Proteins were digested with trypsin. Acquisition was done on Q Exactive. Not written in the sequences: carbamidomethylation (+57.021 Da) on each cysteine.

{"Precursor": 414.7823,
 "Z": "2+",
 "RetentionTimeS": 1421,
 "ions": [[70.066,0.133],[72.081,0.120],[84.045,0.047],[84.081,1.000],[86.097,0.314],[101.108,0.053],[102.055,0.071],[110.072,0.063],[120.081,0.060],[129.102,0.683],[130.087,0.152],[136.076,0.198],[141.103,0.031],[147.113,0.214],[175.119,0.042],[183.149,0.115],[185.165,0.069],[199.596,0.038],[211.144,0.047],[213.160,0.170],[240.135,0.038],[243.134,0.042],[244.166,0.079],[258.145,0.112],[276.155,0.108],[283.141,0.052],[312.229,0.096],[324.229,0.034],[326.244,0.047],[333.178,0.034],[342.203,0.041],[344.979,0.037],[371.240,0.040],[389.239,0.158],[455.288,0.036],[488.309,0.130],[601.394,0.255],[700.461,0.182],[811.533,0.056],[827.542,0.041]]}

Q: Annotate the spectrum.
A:
| m/z | ion |
|---|---|
| 72.081 | imm. V |
| 84.045 | imm. E-H2O |
| 84.081 | imm. K-NH3 |
| 86.097 | imm. L/I |
| 101.108 | a1 |
| 102.055 | imm. E |
| 129.102 | y1-H2O |
| 130.087 | y1-NH3 |
| 147.113 | y1 |
| 211.144 | b2-NH3 |
| 258.145 | y2-H2O |
| 276.155 | y2 |
| 312.229 | int(VIV) |
| 324.229 | b3-NH3 |
| 326.244 | int(IVL) |
| 342.203 | int(VLE) |
| 389.239 | y3 |
| 455.288 | int(IVLE) |
| 488.309 | y4 |
| 601.394 | y5 |
| 700.461 | y6 |

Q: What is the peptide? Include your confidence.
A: KVIVLEK (near certain)

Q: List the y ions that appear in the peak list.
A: y1, y2, y3, y4, y5 and y6.

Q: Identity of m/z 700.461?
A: Ion y6 is the peak at m/z 700.461: the last 6 residues (VIVLEK), charge 1+.